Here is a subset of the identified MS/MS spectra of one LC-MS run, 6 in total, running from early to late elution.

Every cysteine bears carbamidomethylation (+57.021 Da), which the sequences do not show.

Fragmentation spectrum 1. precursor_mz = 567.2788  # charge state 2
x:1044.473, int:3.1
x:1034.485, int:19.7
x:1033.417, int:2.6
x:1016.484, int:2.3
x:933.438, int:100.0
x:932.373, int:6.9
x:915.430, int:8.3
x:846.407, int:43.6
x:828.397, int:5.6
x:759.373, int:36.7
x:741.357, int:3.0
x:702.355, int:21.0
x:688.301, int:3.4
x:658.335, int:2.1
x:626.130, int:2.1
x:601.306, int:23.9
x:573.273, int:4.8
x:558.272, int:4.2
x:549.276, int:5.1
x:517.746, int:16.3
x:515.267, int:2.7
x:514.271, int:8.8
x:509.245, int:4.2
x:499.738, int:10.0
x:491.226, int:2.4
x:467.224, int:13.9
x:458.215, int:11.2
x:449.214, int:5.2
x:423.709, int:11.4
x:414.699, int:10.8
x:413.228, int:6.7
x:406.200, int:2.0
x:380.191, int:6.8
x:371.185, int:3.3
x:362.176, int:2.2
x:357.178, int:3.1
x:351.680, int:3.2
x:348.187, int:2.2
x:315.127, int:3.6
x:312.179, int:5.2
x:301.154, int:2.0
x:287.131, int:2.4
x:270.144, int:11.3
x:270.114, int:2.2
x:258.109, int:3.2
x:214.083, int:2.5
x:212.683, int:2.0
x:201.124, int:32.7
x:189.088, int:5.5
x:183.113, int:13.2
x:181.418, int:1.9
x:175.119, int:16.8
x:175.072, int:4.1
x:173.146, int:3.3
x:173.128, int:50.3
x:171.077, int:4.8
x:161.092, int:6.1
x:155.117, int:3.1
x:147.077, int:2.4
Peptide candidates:
1. VTSSGTSTTHR [almost certain]
Identified fragments:
147.08: internal SS-CO
161.09: internal TS-CO
171.08: internal TS-H2O
173.13: a2
175.07: internal SS
175.12: y1
183.11: b2-H2O
189.09: internal TS
201.12: b2
270.14: b3-H2O
301.15: y5++
312.18: y2
351.68: y6++
357.18: b4-H2O
371.19: y7-H2O++
380.19: y7++
413.23: y3
414.70: y8-H2O++
423.71: y8++
458.22: y9-H2O++
467.22: y9++
514.27: y4
517.75: y10++
558.27: p-H2O++
601.31: y5
702.36: y6
741.36: y7-H2O
759.37: y7
828.40: y8-H2O
846.41: y8
915.43: y9-H2O
933.44: y9
1016.48: y10-H2O
1034.49: y10

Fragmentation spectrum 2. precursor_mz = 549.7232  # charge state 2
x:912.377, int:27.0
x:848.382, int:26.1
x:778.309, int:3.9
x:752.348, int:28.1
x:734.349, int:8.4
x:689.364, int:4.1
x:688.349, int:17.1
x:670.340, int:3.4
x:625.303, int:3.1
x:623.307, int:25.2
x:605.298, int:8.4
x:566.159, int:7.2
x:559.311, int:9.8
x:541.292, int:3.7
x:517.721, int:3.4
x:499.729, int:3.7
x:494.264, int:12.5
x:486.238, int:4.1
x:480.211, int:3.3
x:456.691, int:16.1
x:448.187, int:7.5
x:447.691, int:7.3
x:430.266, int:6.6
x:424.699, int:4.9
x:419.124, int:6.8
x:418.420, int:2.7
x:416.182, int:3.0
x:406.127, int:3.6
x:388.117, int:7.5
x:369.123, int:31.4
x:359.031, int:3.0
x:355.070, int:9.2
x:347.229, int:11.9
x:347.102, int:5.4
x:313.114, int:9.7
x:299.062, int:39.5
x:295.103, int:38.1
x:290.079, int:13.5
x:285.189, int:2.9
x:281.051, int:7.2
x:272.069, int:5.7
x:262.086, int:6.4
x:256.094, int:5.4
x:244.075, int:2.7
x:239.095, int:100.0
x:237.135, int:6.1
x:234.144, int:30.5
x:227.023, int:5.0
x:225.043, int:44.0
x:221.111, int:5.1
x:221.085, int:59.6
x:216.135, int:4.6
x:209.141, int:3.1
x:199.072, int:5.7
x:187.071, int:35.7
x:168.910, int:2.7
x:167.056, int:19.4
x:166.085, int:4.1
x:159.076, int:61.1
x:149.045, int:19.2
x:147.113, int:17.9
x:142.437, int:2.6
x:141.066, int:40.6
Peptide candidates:
1. GECEEM(+15.99)LSK [almost certain]
Identified fragments:
147.11: y1
159.08: a2
187.07: b2
216.14: y2-H2O
234.14: y2
347.10: b3
347.23: y3
388.12: internal EEM(+15.99)-H2O
406.13: internal EEM(+15.99)
419.12: internal ECE
430.27: y4-CH4SO
447.69: y7-H2O++
456.69: y7++
494.26: y4
559.31: y5-CH4SO
566.16: internal CEEM(+15.99)
605.30: y5-H2O
623.31: y5
688.35: y6-CH4SO
752.35: y6
848.38: y7-CH4SO
912.38: y7

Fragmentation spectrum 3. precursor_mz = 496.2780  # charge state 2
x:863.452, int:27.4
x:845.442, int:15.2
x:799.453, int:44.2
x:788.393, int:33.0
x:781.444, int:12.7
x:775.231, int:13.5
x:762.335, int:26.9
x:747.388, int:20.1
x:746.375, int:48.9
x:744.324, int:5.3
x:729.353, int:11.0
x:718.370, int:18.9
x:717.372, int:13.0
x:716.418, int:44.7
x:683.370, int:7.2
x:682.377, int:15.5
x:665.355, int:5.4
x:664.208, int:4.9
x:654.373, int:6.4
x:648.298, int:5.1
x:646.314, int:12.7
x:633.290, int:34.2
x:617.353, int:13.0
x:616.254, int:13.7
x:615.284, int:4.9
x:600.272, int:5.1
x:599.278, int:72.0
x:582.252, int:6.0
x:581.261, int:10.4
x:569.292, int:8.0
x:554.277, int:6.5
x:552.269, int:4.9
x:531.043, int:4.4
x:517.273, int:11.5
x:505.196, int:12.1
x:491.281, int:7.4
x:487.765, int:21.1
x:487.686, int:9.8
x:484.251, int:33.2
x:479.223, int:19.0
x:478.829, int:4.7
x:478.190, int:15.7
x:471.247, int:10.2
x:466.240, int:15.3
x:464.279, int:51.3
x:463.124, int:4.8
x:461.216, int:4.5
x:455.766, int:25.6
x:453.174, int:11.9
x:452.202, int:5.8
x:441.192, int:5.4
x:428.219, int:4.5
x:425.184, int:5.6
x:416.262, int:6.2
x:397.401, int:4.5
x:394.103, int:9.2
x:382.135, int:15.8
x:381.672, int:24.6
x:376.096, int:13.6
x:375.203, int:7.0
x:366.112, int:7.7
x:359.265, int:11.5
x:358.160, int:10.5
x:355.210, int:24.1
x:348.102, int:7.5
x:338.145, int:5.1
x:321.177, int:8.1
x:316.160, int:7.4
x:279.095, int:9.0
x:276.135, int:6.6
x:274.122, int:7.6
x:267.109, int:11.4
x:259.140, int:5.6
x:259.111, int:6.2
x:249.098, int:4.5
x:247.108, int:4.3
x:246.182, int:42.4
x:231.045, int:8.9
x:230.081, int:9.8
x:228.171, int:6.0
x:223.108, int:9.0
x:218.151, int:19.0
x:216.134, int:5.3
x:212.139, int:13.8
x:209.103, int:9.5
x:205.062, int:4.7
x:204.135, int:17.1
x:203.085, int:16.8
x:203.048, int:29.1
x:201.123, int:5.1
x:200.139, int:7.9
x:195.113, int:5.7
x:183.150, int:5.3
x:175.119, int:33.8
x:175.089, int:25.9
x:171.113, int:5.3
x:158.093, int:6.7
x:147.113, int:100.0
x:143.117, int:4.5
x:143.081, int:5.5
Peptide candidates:
1. KM(+15.99)VEEIVK [almost certain]
Identified fragments:
147.11: y1
212.14: b2-CH4SO
228.17: y2-H2O
246.18: y2
259.11: b2-NH3
276.14: b2
358.16: internal VEE
359.27: y3
375.20: b3
464.28: p-CH4SO++
471.25: internal VEEI
487.77: p-NH3++
505.20: internal M(+15.99)VEE
569.29: b5-CH4SO
615.28: b5-H2O
617.35: y5
633.29: b5
682.38: b6-CH4SO
716.42: y6
729.35: b6-NH3
746.38: b6
781.44: b7-CH4SO
799.45: y7-CH4SO
845.44: b7
863.45: y7

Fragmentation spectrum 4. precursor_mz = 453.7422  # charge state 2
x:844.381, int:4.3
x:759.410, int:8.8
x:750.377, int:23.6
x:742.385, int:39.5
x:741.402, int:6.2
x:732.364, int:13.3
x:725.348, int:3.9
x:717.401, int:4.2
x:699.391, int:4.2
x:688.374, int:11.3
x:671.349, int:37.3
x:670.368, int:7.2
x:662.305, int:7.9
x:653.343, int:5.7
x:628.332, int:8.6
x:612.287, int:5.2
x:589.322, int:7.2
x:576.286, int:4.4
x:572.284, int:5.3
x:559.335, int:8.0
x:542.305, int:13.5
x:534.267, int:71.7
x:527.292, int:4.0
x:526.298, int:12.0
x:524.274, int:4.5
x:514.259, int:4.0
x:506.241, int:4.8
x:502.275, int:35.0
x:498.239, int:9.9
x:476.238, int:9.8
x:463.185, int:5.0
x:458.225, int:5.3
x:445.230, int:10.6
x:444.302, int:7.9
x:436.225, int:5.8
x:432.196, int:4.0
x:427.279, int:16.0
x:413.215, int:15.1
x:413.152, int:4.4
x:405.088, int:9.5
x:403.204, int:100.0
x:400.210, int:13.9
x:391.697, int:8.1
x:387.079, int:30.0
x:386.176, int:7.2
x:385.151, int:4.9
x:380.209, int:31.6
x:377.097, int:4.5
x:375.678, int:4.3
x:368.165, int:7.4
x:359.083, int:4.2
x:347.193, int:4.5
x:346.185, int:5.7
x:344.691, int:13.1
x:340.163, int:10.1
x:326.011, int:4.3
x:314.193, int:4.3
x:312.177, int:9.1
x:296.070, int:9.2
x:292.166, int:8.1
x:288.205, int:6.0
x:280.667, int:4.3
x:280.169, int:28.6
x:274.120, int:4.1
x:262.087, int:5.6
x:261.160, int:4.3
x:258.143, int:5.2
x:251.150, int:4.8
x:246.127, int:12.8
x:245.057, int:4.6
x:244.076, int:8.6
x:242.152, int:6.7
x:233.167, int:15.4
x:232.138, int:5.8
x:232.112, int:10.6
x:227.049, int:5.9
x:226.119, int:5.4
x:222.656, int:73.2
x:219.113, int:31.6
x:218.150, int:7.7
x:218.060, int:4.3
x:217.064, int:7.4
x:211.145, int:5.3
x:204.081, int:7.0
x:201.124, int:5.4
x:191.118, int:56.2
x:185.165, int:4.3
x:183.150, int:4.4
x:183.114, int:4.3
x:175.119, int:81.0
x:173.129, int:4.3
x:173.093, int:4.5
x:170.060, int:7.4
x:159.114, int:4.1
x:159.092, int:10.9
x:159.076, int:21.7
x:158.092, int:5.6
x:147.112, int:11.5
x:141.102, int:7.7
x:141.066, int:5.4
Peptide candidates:
1. FAEDLRR [almost certain]
Identified fragments:
158.09: y1-NH3
175.12: y1
191.12: a2
219.11: b2
280.17: y4++
314.19: y2-NH3
344.69: y5++
380.21: y6++
427.28: y3-NH3
444.30: y3
445.23: p-NH3++
463.19: b4
514.26: internal EDLR
542.31: y4-NH3
559.34: y4
670.37: y5-H2O
671.35: y5-NH3
688.37: y5
732.36: b6
741.40: y6-H2O
742.39: y6-NH3
759.41: y6

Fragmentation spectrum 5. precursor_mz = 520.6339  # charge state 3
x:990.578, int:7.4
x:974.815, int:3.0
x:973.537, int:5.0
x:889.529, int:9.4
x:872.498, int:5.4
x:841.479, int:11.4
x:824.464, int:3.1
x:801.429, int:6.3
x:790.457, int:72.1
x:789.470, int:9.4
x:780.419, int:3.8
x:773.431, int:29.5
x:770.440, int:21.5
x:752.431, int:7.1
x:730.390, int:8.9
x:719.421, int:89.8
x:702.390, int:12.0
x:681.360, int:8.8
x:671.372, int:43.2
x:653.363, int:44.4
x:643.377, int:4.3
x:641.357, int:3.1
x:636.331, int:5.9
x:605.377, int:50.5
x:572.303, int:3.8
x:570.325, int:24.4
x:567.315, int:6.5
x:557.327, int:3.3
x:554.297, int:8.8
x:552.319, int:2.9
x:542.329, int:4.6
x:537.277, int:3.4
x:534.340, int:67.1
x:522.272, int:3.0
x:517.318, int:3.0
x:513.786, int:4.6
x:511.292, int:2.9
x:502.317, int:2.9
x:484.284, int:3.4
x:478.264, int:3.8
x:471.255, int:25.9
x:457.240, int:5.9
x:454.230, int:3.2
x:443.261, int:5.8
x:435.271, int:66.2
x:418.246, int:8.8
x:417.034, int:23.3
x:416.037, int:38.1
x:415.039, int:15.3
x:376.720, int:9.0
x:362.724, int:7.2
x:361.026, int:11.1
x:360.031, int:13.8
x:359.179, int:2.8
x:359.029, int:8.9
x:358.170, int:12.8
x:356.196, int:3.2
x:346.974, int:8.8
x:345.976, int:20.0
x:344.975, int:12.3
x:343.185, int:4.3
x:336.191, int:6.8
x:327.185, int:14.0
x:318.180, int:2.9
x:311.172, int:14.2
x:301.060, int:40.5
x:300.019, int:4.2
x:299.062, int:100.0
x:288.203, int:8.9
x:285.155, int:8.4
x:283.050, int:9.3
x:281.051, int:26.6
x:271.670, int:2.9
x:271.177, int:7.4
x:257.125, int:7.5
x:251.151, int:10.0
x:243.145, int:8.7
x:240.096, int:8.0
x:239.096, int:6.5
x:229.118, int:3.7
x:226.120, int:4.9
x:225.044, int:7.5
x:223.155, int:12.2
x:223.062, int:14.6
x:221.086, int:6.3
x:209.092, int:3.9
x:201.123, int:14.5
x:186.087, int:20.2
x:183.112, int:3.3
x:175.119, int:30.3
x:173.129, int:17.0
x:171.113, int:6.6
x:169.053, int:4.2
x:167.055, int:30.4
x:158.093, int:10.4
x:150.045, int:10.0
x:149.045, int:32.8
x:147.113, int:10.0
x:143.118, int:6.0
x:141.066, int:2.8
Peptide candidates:
1. NKDIVTVANAVFLR [almost certain]
Identified fragments:
143.12: internal VA-CO
158.09: y1-NH3
171.11: internal VA
173.13: internal VT-CO
175.12: y1
183.11: internal VT-H2O
186.09: internal AN
201.12: internal VT
226.12: b2-NH3
229.12: internal DI
243.15: b2
257.13: internal ANA
271.18: y2-NH3
285.16: internal VAN
288.20: y2
318.18: internal AVF
327.19: b6-H2O++
336.19: b6++
356.20: internal VANA
358.17: b3
376.72: b7-H2O++
418.25: y3-NH3
435.27: y3
443.26: a4
454.23: b4-NH3
471.26: b4
478.26: b9++
513.79: b10++
517.32: y4-NH3
534.34: y4
542.33: a5
552.32: b5-H2O
570.33: b5
605.38: y5
643.38: a6
653.36: b6-H2O
671.37: b6
702.39: y6-NH3
719.42: y6
752.43: b7-H2O
770.44: b7
773.43: y7-NH3
790.46: y7
841.48: b8
872.50: y8-NH3
889.53: y8
990.58: y9

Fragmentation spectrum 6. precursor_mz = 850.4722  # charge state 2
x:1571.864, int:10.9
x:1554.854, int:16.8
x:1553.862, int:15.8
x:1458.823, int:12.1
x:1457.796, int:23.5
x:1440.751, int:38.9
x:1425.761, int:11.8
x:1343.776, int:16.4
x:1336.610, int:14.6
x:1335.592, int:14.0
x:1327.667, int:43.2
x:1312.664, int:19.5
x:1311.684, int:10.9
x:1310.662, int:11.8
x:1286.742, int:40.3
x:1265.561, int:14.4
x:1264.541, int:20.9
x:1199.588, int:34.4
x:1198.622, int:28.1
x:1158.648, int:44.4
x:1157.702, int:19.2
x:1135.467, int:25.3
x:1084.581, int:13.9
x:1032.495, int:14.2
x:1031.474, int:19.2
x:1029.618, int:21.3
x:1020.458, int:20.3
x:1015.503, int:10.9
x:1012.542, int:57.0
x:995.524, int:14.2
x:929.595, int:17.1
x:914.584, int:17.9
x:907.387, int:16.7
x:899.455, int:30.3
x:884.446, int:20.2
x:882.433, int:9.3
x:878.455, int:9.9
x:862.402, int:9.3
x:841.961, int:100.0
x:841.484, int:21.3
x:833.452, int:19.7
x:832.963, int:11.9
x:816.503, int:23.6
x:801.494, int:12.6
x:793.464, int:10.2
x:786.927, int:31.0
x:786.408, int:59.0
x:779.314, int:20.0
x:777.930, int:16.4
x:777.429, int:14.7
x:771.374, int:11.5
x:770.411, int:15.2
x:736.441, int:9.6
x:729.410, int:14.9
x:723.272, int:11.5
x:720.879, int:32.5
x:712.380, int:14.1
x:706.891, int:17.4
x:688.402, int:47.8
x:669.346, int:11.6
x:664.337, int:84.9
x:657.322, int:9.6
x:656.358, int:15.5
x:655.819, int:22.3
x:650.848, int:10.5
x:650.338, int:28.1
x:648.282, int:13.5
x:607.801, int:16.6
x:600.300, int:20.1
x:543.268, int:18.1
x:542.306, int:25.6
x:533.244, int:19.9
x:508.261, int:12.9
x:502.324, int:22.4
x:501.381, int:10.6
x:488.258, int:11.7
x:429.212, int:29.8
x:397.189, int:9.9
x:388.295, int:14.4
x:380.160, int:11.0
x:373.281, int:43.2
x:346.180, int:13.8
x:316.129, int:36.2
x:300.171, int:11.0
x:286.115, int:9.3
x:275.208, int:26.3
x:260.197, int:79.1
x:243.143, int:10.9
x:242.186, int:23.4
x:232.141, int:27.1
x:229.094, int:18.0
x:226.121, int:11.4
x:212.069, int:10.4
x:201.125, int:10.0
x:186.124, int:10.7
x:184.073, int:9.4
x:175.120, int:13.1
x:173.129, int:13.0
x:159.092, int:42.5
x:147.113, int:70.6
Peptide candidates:
1. KNNGKEDLIWEILK [almost certain]
Identified fragments:
147.11: y1
159.09: immonium W
186.12: internal GK
226.12: b2-NH3
229.09: internal NN
242.19: y2-H2O
243.14: b2
260.20: y2
286.12: internal NNG
300.17: internal IW
316.13: internal WE
373.28: y3
397.19: b4-NH3
429.21: internal IWE
502.32: y4
542.31: b5
655.82: b11-NH3++
664.34: b11++
688.40: y5
720.88: b12++
729.41: y12++
777.43: b13++
777.93: b13++ isotope
801.49: y6
841.96: p-NH3++
882.43: b8-NH3
899.46: b8
914.58: y7
995.52: b9-NH3
1012.54: b9
1029.62: y8
1158.65: y9
1198.62: b10
1286.74: y10
1310.66: b11-NH3
1327.67: b11
1343.78: y11
1440.75: b12
1457.80: y12
1553.86: b13
1554.85: b13 isotope
1571.86: y13

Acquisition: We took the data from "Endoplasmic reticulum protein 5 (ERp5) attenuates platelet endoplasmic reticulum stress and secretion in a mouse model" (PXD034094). Source species: Mus musculus. The sample: genotype: wild type; material: platelet releasate; treatment: thrombin 0.5 U/ml; time: 5 min; sex: male. Protein cleavage by trypsin. Run on Q Exactive HF, fragmented with HCD.